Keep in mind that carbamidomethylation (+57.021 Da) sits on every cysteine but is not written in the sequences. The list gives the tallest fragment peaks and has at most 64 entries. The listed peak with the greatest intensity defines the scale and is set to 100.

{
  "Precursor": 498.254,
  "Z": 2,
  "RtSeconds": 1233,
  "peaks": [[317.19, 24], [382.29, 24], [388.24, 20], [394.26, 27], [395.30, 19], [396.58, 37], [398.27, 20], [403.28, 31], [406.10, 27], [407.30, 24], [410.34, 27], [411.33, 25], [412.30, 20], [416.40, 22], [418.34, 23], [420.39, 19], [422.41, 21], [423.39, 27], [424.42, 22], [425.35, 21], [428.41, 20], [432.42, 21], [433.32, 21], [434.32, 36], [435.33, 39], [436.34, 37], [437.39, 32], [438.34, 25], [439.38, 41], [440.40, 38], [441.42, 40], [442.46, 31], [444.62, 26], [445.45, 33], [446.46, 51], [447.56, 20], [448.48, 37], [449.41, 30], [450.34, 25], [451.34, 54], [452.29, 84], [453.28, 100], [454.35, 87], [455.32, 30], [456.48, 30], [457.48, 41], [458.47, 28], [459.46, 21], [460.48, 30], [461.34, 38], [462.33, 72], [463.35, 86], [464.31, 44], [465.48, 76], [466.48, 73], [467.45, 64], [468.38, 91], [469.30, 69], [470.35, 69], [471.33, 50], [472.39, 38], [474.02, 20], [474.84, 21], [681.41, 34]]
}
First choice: NAENLHAAR (good, 90%)
Modified residues: none; Formula: C40H66N16O14; Monoisotopic mass: 994.4944 Da; Matched intensity: 4%; Bonds covered: 3 of 8; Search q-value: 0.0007; From protein: Short-chain dehydrogenase (TCDM_02281, V5BS47); Protein positions: 71-79; Observed mass: 994.493 Da; Order not fixed by the main ion series: A2-E3, N4-H6, A7-R9
Ion assignments: [(441.42, "y8(2+)"), (681.41, "y6"), (317.19, "y3")]

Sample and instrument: Sample from Trypanosoma cruzi Dm28c. Recorded for this sample: strain: Dm28c; genotype: wild type. Protease: trypsin. Analysis was carried out on LTQ Orbitrap XL ETD. Fragment masses are of low resolution, good to about 0.5 m/z.